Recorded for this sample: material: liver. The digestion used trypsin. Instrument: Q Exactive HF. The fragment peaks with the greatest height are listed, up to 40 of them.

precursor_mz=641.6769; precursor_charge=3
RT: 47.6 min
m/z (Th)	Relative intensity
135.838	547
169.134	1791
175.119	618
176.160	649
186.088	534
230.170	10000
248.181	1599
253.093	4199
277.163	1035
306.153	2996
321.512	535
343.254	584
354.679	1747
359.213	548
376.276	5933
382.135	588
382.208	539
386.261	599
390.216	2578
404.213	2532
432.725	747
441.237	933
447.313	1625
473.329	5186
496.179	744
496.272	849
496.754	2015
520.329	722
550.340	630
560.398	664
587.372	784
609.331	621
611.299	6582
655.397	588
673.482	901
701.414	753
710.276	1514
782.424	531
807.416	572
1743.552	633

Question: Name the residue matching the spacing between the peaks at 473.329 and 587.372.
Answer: A gap of 114.043 fits asparagine (N), residue mass 114.043.

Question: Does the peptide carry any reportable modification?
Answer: Yes, list a TMT 6/10/11-plex tag on the N-terminus and a TMT 6/10/11-plex tag on K13.

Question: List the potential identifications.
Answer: [TMT6plex]-EHDPVGQMVNNPK[TMT6plex], probability 99%

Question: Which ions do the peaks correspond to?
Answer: 186.088 -> int GQ; 230.170 -> whole tag; 253.093 -> int HD; 306.153 -> b3++; 354.679 -> b4++; 359.213 -> b1; 376.276 -> y1; 382.208 -> int PVGQ; 404.213 -> b5++; 432.725 -> b6++; 473.329 -> y2; 496.272 -> b2; 496.754 -> b7++; 587.372 -> y3; 611.299 -> b3; 701.414 -> y4; 807.416 -> b5

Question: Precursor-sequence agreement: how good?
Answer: The error is +0.2 ppm, given a calculated m/z of 641.6768.

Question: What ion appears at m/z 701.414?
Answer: Ion y4 is the peak at m/z 701.414: the last 4 residues (NNPK), charge 1+.